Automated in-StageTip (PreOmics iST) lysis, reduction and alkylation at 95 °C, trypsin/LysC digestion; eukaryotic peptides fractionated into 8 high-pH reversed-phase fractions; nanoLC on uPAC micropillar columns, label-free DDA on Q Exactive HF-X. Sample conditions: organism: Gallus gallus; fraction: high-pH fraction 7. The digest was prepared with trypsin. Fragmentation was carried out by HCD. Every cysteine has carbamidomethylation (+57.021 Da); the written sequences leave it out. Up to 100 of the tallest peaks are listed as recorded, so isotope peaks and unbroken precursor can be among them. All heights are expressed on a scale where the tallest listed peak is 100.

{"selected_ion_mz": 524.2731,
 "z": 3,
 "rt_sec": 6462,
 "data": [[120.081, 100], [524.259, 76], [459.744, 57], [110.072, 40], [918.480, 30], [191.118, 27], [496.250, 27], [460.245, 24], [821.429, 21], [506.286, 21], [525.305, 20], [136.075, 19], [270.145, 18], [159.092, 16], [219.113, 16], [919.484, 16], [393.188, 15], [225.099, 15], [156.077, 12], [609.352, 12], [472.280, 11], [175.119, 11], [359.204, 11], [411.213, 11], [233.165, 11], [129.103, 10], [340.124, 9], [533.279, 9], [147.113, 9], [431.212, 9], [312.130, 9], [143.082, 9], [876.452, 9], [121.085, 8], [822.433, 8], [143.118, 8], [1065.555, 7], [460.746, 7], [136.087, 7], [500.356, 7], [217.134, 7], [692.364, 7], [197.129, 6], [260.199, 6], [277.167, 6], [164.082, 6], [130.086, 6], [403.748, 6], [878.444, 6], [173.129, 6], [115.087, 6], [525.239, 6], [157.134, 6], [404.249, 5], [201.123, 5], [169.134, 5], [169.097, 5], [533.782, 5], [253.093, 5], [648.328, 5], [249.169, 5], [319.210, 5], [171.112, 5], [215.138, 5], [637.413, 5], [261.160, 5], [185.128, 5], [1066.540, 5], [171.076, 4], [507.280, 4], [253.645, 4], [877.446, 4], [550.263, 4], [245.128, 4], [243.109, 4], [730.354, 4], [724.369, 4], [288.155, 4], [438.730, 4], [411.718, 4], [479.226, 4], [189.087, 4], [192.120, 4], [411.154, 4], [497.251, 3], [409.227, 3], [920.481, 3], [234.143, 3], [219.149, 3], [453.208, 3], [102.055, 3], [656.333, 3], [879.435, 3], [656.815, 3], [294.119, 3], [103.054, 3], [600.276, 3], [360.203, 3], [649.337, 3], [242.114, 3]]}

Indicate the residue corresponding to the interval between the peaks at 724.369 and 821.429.
The residue matching the gap of 97.060 is proline (P), residue mass 97.053.

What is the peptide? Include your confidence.
1. FASTVFPPDHIPSR	99%

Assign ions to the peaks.
110.072 [Imm-H]; 120.081 [Imm-F]; 121.085 [Imm-F 13C]; 171.076 [ST-18 internal]; 173.129 [TV-28 internal]; 175.119 [y1]; 189.087 [ST internal]; 191.118 [a2]; 192.120 [a2 13C]; 201.123 [TV internal]; 219.113 [b2]; 225.099 [DH-28 internal]; 245.128 [y2-17]; 253.093 [DH internal]; 270.145 [STV-18 internal]; 288.155 [STV internal]; 359.204 [y3]; 411.213 [y7^2+]; 411.718 [y7^2+ 13C]; 459.744 [y8^2+]; 460.245 [y8^2+ 13C]; 460.746 [y8^2+ 13C2]; 533.279 [y9^2+]; 533.782 [y9^2+ 13C]; 550.263 [b10^2+]; 609.352 [y5]; 724.369 [y6]; 821.429 [y7]; 822.433 [y7 13C]; 918.480 [y8]; 919.484 [y8 13C]; 920.481 [y8 13C2]; 1065.555 [y9]